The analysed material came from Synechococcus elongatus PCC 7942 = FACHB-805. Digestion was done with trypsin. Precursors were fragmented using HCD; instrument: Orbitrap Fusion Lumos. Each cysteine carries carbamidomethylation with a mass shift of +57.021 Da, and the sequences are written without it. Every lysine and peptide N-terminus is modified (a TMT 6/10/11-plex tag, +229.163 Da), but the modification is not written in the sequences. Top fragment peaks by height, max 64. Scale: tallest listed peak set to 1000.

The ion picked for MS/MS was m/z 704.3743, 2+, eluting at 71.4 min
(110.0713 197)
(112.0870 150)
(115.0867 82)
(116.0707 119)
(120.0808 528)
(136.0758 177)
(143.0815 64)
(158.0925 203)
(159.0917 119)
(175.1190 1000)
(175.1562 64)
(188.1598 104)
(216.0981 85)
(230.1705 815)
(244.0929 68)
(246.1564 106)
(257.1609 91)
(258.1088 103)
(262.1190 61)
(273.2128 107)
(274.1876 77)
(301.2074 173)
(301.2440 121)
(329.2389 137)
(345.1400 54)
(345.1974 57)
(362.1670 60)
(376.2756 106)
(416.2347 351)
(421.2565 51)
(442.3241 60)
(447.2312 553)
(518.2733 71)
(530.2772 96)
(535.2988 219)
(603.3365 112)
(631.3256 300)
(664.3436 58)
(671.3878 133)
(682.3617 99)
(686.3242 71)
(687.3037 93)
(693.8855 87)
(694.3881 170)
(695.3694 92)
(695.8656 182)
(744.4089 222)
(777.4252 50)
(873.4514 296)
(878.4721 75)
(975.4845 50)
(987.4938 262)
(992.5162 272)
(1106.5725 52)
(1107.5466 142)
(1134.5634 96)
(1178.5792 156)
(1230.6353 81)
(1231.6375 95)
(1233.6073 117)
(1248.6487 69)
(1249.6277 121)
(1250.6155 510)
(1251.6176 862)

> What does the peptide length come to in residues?
Its length is 10 residues.

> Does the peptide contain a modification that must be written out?
No, none.

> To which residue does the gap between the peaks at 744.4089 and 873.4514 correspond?
The two peaks differ by 129.0425; this matches glutamate (E), residue mass 129.0426.

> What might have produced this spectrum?
ADNTLENFVR
Confidence: secure
Could also be: none

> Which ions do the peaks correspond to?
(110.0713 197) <?>
(112.0870 150) <immonium R-NH3>
(115.0867 82) <?>
(116.0707 119) <?>
(120.0808 528) <immonium F>
(136.0758 177) <?>
(143.0815 64) <?>
(158.0925 203) <y1-NH3>
(159.0917 119) <?>
(175.1190 1000) <y1>
(175.1562 64) <?>
(188.1598 104) <?>
(216.0981 85) <int(NT)>
(230.1705 815) <tag ion>
(244.0929 68) <int(EN)>
(246.1564 106) <?>
(257.1609 91) <y2-NH3>
(258.1088 103) <?>
(262.1190 61) <int(NF)>
(273.2128 107) <a1>
(274.1876 77) <y2>
(301.2074 173) <b1>
(301.2440 121) <?>
(329.2389 137) <?>
(345.1400 54) <?>
(345.1974 57) <?>
(362.1670 60) <?>
(376.2756 106) <?>
(416.2347 351) <b2>
(421.2565 51) <y3>
(442.3241 60) <?>
(447.2312 553) <?>
(518.2733 71) <y4-NH3>
(530.2772 96) <b3>
(535.2988 219) <y4>
(603.3365 112) <a4>
(631.3256 300) <b4>
(664.3436 58) <y5>
(671.3878 133) <?>
(682.3617 99) <?>
(686.3242 71) <?>
(687.3037 93) <?>
(693.8855 87) <?>
(694.3881 170) <?>
(695.3694 92) <precursor-H2O++>
(695.8656 182) <precursor-NH3++>
(744.4089 222) <b5>
(777.4252 50) <y6>
(873.4514 296) <b6>
(878.4721 75) <y7>
(975.4845 50) <y8-NH3>
(987.4938 262) <b7>
(992.5162 272) <y8>
(1106.5725 52) <a8>
(1107.5466 142) <y9>
(1134.5634 96) <b8>
(1178.5792 156) <?>
(1230.6353 81) <?>
(1231.6375 95) <?>
(1233.6073 117) <?>
(1248.6487 69) <?>
(1249.6277 121) <?>
(1250.6155 510) <?>
(1251.6176 862) <?>

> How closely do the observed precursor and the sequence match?
Referenced to the computed m/z of 704.3751, the error is -1.2 ppm.

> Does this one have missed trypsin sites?
Missed sites: 0.

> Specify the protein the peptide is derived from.
Polyribonucleotide nucleotidyltransferase (pnp, Q31KE9), residues 236 to 245; the same sequence is also encoded elsewhere (other genes: 1).